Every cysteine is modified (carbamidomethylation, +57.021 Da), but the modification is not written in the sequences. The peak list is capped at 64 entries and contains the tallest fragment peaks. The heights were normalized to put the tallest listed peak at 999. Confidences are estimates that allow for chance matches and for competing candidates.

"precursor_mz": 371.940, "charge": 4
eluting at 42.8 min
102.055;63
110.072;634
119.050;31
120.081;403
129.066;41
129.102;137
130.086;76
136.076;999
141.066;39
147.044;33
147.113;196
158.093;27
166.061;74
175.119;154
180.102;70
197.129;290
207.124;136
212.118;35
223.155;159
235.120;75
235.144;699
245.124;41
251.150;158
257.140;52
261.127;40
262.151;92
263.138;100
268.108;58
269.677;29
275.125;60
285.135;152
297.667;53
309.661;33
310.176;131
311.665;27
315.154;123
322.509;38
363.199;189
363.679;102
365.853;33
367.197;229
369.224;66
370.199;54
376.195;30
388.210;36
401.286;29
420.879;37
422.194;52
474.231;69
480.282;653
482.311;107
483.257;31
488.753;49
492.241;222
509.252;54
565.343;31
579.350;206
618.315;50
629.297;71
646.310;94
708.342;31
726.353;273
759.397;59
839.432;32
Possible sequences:
  (pyro)-QLFHHLPHETSR, confident
Modified residues: cyclisation to pyroglutamate on the N-terminus; Chemical formula: C67H97N21O18; Explained intensity: 38%; Bonds covered: 9 of 11; Source protein: E3 SUMO-protein ligase RanBP2 (RANBP2, P49792); Position in protein: 459-470; Organism: Homo sapiens; Neutral mass: 1483.731 Da; Residues whose order the peaks leave open: Q1-L2, F3-H4
Identified fragments:
Imm-E 102.06
Imm-H 110.07
Imm-F 120.08
y1-NH3 158.09
y1 175.12
a2 197.13
y2-NH3 245.12
y2 262.15
y5++ 315.15
y3 363.20
y6++ 363.68
int(HHL) 388.21
y10+++ 420.88
int(FHH) 422.19
y4-H2O 474.23
y8++ 488.75
y4 492.24
b4 509.25
a5 618.32
y5 629.30
b5 646.31
y6-H2O 708.34
y6 726.35
b6 759.40
y7 839.43

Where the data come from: The specimen is from Homo sapiens. The protease used was trypsin. Setup: Q Exactive Plus, HCD.